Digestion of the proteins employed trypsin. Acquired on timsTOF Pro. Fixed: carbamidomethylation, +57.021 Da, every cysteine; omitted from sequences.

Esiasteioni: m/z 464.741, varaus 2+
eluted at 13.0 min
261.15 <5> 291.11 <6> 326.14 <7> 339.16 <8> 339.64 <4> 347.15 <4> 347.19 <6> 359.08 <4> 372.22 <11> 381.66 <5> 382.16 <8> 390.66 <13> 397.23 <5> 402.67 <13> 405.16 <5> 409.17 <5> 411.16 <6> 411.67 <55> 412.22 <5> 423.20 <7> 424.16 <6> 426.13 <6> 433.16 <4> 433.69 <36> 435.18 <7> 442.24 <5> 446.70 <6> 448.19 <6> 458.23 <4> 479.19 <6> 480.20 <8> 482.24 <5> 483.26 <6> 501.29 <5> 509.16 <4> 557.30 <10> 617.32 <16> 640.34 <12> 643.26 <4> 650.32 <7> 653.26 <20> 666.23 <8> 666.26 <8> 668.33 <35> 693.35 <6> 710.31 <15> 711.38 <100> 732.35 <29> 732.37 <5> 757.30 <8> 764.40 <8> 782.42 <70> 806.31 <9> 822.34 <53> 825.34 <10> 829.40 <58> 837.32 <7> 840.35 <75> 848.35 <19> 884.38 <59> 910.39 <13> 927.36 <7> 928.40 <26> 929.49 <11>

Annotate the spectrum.
y2 = 261.15, b4-NH3 = 409.17, y5 = 617.32, y6 = 732.35, y7 = 829.40

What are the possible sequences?
VPDNIENK
Certainty: near certain

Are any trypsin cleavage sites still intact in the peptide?
It has none.

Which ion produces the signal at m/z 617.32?
m/z 617.32 is identified as y5, representing the last 5 residues (NIENK), charge 1+.